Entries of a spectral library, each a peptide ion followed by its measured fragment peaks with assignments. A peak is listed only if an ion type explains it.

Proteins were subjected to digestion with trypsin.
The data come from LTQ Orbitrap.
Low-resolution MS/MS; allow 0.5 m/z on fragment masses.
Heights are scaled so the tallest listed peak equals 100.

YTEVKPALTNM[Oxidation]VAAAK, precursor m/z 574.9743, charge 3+
mz[237.12] = 3 a2
mz[265.25] = 3 b2
mz[493.42] = 3 b4
mz[569.31] = 100 parent-H2O 3+
mz[616.05] = 3 y12 2+
mz[633.16] = 2 b11 2+
mz[665.42] = 6 y13 2+
mz[721.00] = 9 y14-H2O 2+
mz[730.05] = 26 y14 2+
mz[821.54] = 1 y8
mz[902.60] = 2 b8
Certainty: 0.99

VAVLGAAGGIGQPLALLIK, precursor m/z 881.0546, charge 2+
mz[373.26] = 10 y3
mz[486.58] = 12 y4
mz[639.37] = 12 b8
mz[746.50] = 7 y16 2+
mz[767.74] = 60 y7
mz[768.92] = 11 y7 13C
mz[809.60] = 59 b10
mz[866.52] = 39 b11
mz[872.43] = 64 parent-H2O 2+
mz[895.73] = 36 y8
mz[952.75] = 100 y9
mz[953.84] = 15 y9 13C
mz[994.69] = 64 b12
mz[995.65] = 7 b12 13C
mz[1065.74] = 9 y10
mz[1122.95] = 12 y11
mz[1179.85] = 16 y12
mz[1204.62] = 13 b14
mz[1250.74] = 9 y13
mz[1275.88] = 32 b15
mz[1388.92] = 30 b16
mz[1501.93] = 29 b17
mz[1614.89] = 7 b18
Certainty: 0.99